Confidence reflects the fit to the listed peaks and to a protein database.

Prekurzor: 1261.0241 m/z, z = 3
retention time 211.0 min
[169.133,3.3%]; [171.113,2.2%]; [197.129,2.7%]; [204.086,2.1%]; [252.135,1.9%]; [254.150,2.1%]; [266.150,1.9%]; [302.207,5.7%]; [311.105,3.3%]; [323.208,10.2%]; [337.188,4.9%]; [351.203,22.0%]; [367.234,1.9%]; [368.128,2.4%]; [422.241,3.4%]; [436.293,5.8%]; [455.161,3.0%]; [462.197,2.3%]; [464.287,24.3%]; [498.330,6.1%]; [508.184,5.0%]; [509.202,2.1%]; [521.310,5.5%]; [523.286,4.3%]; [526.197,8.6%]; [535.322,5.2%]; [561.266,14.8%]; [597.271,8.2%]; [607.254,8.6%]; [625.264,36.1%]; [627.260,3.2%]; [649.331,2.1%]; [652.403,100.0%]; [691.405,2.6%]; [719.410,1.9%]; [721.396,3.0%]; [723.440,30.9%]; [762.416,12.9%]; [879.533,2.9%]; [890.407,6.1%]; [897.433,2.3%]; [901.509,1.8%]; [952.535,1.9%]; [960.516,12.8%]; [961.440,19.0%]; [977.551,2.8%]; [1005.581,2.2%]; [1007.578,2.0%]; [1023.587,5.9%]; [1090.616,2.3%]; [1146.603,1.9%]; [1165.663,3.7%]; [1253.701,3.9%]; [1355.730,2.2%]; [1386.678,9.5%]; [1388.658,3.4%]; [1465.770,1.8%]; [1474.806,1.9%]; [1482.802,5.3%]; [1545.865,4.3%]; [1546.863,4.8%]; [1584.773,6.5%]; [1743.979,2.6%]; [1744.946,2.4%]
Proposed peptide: M[+15.9949]YGSAVPPAAPTNLPTPPVTQPVSLLGTQGVAPGPVIGL
Chance of being right: 90%
Mods: oxidation on M1 | Molecular formula: C172H278N42O51S | Mass error: +8.8 ppm | Share of listed intensity explained: 75% | Bond coverage: 16 of 38 | Protein match: SR-related and CTD-associated factor 4 (SCAF4, O95104) | Species: Homo sapiens | Measured neutral mass: 3780.050 Da | Stretches of unproven order: M1-Y2, P7-A9, P11-L14, P15-T16, P17-L26, G27-T28, G30-V31, P33-G34, P35-V36, I37-L39
Interpreted peaks:
y3 302.21
y5 498.33
y7 652.40
y8 723.44
y10 879.53
y11 1007.58
y13 1165.66
b2 311.11
b3 368.13
b4 455.16
b5 526.20
b6 625.26
b9 890.41
b10 961.44
b14 1386.68
b16 1584.77
y2-H2O 171.11
y12-H2O 1090.62
b5-CH4SO 462.20
b5-H2O 508.18
b6-CH4SO 561.27
b6-H2O 607.25
a6 597.27
internal-VP-CO 169.13
internal-VP 197.13
internal-PGP 252.14
internal-GPV 254.15
internal-PPA 266.15
internal-PPAA 337.19
internal-PGPV 351.20
internal-GPVI 367.23
internal-PGPVI 464.29
internal-PGPVIG 521.31
internal-PTNLP 523.29

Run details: The sample originates from Homo sapiens. Fragmentation was carried out by HCD.